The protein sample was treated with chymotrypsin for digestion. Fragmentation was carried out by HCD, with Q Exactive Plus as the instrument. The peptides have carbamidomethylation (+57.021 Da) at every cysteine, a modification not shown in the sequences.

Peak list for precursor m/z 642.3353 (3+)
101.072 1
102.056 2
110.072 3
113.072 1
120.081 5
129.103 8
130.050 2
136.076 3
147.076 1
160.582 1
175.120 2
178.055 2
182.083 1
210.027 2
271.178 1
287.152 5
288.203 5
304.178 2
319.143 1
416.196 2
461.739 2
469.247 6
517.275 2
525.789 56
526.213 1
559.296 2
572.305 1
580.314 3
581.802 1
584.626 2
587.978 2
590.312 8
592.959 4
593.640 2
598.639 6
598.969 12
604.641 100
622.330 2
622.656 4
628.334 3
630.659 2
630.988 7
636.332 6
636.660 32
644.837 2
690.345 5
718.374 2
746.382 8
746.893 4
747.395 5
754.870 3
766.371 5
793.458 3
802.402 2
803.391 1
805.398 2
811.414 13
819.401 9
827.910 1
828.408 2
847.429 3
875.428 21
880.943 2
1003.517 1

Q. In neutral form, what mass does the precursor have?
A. Take the m/z, subtract 1.00728, multiply what remains by 3, and you get 1923.984 Da.

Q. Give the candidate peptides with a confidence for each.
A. {"FRELAEEKREGYERL": "firm"}

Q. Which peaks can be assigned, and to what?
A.
288.203  y2
580.314  y4
766.371  y6
461.739  y7^2+
525.789  y8^2+
590.312  y9^2+
690.345  y11^2+
746.893  y12^2+
811.414  y13^2+
304.178  b2
746.382  b6
875.428  b7
1003.517  b8
644.837  b10^2+
754.870  b12^2+
819.401  b13^2+
271.178  y2-17
517.275  y8-17^2+
581.802  y9-17^2+
802.402  y13-18^2+
880.943  y14-17^2+
287.152  b2-17
416.196  b3-17
847.429  a7
636.332  precursor-18^3+
636.660  precursor-17^3+
102.056  immonium E
120.081  immonium F
136.076  immonium Y
747.395  y12^2+ M+1

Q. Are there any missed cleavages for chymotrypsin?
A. Yes, 3: after F1, L4 and Y12.

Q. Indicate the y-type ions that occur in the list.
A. y2, y4, y6, y7, y8, y9, y11, y12 and y13.